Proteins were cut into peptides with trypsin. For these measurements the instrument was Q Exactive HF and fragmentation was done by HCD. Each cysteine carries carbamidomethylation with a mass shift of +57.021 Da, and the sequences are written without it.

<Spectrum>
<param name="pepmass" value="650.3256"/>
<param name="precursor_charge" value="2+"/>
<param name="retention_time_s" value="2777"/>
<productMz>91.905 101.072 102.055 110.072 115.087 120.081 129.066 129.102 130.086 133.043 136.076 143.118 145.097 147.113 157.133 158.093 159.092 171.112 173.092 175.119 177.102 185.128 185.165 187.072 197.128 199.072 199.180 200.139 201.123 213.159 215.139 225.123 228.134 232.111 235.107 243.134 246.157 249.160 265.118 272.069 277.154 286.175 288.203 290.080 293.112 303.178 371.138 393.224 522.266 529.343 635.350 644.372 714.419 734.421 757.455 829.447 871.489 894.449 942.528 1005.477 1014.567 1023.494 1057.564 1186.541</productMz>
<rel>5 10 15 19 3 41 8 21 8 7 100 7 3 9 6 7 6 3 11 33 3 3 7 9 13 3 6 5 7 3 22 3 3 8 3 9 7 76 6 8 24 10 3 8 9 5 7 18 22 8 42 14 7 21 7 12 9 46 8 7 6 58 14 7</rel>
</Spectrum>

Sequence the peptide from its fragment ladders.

Taking the precursor at m/z 650.3256 with its charge of 2+, we get a neutral mass of 1298.637 Da.

For the y series, read from the C-terminus and start from water plus a proton (19.018):
y1 175.119: +156.101 = R
y2 246.157: +71.038 = A
y3 393.224: +147.067 = F
y4 522.266: +129.042 = E
y5 635.350: +113.084 = L/I
y6 734.421: +99.071 = V
y7 894.449: +160.028 = C(+57.02)
y8 1023.494: +129.045 = E
Step from the final y ion to the whole peptide (MH+): 276.15 = possibly L/I + Y

Together the steps give <276.15>ECVLEFAR, with each open stretch written as its mass. L is written for L/I.

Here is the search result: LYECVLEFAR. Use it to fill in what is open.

The gap of 276.15 is LY, calculated 276.147.
Calculated mass 1298.633 Da; observed 1298.637 Da.

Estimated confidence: 99%
Fragment annotation: immonium E = 102.055, immonium F = 120.081, immonium C(cam) = 133.043, immonium Y = 136.076, y1-NH3 = 158.093, y1 = 175.119, int(VL-CO) = 185.165, int(VL) = 213.159, int(LE-CO) = 215.139, int(LE-H2O) = 225.123, int(LE) = 243.134, y2 = 246.157, a2 = 249.160, int(YE-CO) = 265.118, int(EC-H2O) = 272.069, b2 = 277.154, int(EC) = 290.080, int(YE) = 293.112, y3 = 393.224, y4 = 522.266, y5 = 635.350, y6 = 734.421, y7 = 894.449, y8-H2O = 1005.477, y8 = 1023.494